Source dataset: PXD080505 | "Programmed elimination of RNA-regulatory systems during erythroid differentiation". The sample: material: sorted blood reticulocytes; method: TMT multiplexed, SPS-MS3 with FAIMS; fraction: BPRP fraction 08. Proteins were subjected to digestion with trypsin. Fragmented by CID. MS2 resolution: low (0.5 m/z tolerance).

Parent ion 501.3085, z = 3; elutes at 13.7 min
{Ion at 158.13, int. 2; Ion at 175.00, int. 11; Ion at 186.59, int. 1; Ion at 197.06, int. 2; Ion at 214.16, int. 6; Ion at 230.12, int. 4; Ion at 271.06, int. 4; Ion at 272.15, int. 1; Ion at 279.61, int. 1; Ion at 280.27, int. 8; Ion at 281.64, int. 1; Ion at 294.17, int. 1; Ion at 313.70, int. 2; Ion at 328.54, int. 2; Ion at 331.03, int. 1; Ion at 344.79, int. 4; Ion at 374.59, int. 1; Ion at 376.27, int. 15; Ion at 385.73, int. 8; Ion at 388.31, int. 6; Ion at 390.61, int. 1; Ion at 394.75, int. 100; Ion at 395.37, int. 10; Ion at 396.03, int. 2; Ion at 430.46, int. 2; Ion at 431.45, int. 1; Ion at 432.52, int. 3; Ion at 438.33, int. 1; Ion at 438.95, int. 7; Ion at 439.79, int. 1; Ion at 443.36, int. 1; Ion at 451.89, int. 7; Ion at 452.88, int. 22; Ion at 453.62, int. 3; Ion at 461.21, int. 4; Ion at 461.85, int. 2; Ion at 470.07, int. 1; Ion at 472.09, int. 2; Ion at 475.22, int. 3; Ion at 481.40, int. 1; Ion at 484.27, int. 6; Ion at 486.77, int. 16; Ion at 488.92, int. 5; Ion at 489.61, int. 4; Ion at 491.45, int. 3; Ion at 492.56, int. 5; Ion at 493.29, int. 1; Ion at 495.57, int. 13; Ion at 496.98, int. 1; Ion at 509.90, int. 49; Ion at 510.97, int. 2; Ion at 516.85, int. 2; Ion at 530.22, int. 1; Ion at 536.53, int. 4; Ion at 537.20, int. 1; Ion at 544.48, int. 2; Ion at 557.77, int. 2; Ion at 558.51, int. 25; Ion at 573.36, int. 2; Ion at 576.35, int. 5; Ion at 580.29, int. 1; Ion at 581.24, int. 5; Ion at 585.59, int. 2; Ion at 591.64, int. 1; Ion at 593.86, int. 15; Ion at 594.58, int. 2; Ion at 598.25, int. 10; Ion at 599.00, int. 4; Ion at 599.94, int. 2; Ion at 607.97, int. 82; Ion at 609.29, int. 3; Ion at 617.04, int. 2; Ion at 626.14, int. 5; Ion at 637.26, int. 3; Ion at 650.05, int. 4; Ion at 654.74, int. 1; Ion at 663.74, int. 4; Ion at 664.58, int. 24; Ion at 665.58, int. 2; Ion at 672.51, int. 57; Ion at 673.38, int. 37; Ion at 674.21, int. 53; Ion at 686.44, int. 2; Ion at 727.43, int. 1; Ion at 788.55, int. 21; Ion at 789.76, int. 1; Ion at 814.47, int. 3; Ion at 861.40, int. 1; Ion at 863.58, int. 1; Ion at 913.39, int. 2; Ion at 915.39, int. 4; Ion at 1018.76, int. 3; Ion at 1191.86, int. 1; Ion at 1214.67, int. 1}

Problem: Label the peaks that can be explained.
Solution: 175.00 -> y1 +R, 484.27 -> y4 +PVI, 598.25 -> y5 +N, 814.47 -> y7 +SE, 915.39 -> y8 +T, 344.79 -> b2^2 +(tmt)-K(tmt)T, 388.31 -> b3^2 +S, 452.88 -> b4^2 +E, 509.90 -> b5^2 +N, 558.51 -> b6^2 +P, 607.97 -> b7^2 +V, 664.58 -> b8^2 +I, 271.06 -> y2-17, 581.24 -> y5-17, 495.57 -> precursor-18^3

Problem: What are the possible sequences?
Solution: (tmt)-K(tmt)TSENPVIR (confidence 99%)

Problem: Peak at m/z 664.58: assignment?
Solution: m/z 664.58: b8^2, the first 8 residues (KTSENPVI), charge 2+.

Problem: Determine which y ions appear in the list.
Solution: y1, y4, y5, y7 and y8.

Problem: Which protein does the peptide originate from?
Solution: BMP-2-inducible protein kinase (Bmp2k, Q91Z96, Mus musculus), residues 713 to 721.